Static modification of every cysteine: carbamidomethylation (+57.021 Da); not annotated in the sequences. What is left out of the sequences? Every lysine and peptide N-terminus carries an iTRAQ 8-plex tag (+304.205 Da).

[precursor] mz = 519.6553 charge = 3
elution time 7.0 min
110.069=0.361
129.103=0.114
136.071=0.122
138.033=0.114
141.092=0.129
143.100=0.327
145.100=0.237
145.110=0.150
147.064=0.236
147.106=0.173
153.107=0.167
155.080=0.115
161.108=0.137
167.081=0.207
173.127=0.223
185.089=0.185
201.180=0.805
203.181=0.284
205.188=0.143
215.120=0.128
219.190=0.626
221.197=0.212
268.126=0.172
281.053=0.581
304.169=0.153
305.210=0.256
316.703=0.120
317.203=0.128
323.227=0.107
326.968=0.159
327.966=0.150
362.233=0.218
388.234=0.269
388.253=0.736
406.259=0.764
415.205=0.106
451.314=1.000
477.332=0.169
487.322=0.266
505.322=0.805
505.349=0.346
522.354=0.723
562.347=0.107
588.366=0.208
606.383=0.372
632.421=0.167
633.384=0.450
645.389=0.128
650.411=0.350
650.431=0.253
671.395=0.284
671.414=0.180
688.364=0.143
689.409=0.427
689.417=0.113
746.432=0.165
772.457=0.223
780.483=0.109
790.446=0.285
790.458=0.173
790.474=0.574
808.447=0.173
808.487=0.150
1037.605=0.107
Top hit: TVTTTVQAK - confident, 99%
Elemental formula: C54[13C]14H121N17[15N]2O21
Calculated monoisotopic mass: 1555.9395 Da
Cleavages seen: 7 of 8
Protein: Uncharacterized protein (Ahy_A07g036459, A0A445CG83)
Protein positions: 219-227
Taxon: Arachis hypogaea
Observed mass: 1555.944 Da
Residues whose order the peaks leave open: none
Annotation: y1 451.314, b2 505.322, b1 406.259, y2 522.354, y3-NH3 633.384, b3 606.383, y3 650.411, b2-H2O 487.322, tag ion 305.210, b3-H2O 588.366, b5-H2O 790.458, a2 477.332, b5 808.487, y3-NH3(2+) 317.203, b4-H2O 689.417

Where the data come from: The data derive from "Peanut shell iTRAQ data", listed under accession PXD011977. The sample was sourced from Arachis hypogaea. Recorded for this sample: run type: fraction series; material: shell; extract: high-pH reversed-phase peptide fraction; itraq channels: mixed treatment conditions. Proteins were digested with trypsin. Note that the instrument was TripleTOF 5600.